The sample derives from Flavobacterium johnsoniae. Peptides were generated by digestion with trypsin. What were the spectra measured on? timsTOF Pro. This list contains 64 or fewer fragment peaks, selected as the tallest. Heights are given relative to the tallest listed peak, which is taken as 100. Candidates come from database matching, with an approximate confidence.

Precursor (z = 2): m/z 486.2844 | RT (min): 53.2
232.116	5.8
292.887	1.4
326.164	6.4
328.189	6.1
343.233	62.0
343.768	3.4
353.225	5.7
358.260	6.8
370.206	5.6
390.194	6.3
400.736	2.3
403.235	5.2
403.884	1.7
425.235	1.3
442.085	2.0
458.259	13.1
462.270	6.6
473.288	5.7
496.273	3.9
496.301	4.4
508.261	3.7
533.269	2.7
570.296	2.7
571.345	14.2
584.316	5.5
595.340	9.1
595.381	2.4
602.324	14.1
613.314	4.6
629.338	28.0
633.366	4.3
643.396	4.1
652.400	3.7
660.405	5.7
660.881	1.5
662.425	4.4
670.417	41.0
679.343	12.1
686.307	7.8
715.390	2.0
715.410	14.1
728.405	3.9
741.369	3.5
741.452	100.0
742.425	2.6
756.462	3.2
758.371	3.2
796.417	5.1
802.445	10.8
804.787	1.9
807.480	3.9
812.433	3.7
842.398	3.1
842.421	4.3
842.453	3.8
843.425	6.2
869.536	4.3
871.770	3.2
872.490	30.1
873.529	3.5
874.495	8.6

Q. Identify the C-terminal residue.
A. Lysine [K].

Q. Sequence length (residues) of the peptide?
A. Length: 9 residues.

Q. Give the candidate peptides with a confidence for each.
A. VMAVLDPVK
Chance of being right: 99%
Could also be: none

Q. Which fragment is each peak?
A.
VLD internal	328.19
y3	343.23
y4	458.26
b5-H2O	496.30
y5	571.35
b6	629.34
y6-H2O	652.40
y6	670.42
y7	741.45
y8	872.49

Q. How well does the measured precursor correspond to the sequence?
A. The error is +2.2 ppm, given a calculated m/z of 486.2833.

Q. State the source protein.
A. Glutamine--tRNA ligase (BKM63_06090, A0A1J7BUR3), residues 344 to 352; number of other genes with the same peptide: 1.

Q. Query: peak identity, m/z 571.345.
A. Ion y5 is the peak at m/z 571.345: the last 5 residues (LDPVK), charge 1+.

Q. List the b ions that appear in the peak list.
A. b6.